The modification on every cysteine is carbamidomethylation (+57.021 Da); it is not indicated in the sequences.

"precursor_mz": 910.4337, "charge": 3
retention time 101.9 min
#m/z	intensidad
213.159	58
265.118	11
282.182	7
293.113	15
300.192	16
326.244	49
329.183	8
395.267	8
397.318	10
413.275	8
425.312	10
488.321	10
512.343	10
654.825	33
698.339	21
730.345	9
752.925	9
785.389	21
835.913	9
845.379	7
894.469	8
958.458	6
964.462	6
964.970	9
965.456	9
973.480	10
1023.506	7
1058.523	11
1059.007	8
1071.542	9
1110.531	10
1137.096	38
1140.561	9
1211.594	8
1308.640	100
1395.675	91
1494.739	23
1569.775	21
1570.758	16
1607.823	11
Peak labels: a2 (265.118); b2 (293.113); y7 (730.345); y14++ (785.389); y15++ (835.913); y8 (845.379); y9 (958.458); y17-H2O++ (964.462); y17-NH3++ (964.970); y17++ (973.480); y19++ (1058.523); y10 (1071.542); y14 (1569.775)
ID: YESAYGIQFTPCQLLLDHANSSSK
Reliability: probable, 90%
Other possibilities: nothing close
PTMs: only the fixed ones | Precursor error: -0.4 ppm | Intensity explained: 20% | Protein's organism: Cricetulus griseus

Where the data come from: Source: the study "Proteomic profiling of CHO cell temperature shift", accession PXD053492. Organism of origin: Cricetulus griseus. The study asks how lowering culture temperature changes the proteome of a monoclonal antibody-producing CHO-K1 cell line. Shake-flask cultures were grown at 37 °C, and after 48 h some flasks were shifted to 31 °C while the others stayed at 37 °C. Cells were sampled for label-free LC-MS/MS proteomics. Experimental condition: strain: CHO-K1 (monoclonal antibody producing); material: cells; medium: SFM-II; treatment: 37 °C (no shift). Proteolysis: trypsin. Recorded with HCD fragmentation (instrument: Orbitrap Eclipse).